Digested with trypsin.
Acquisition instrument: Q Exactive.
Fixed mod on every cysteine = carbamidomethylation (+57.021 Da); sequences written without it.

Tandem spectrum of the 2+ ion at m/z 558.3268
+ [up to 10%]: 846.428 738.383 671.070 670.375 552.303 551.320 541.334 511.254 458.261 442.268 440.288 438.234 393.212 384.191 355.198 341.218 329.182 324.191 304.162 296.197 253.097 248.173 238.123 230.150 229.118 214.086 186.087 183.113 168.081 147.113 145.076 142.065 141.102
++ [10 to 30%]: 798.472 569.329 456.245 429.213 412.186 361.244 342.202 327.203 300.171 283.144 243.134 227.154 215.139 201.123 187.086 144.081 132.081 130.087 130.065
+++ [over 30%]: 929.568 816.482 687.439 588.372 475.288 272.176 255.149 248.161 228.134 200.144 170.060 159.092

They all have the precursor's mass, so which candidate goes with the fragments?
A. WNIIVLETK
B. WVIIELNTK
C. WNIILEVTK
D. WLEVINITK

Selected: D, WLEVINITK.

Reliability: 99%
Peak annotations: 147.113 (y1), 248.161 (y2), 361.244 (y3), 475.288 (y4), 588.372 (y5), 687.439 (y6), 816.482 (y7), 929.568 (y8), 300.171 (b2), 429.213 (b3), 130.087 (y1-NH3), 230.150 (y2-H2O), 458.261 (y4-NH3), 798.472 (y7-H2O), 738.383 (b6-NH3), 272.176 (a2), 201.123 (int(EV-CO)), 215.139 (int(IT)), 228.134 (int(IN)), 229.118 (int(EV)), 243.134 (int(LE)), 324.191 (int(LEV-H2O)), 327.203 (int(VIN)), 329.182 (int(NIT)), 341.218 (int(INI)), 342.202 (int(LEV)), 440.288 (int(VINI)), 442.268 (int(INIT)), 456.245 (int(EVIN)), 159.092 (W immonium)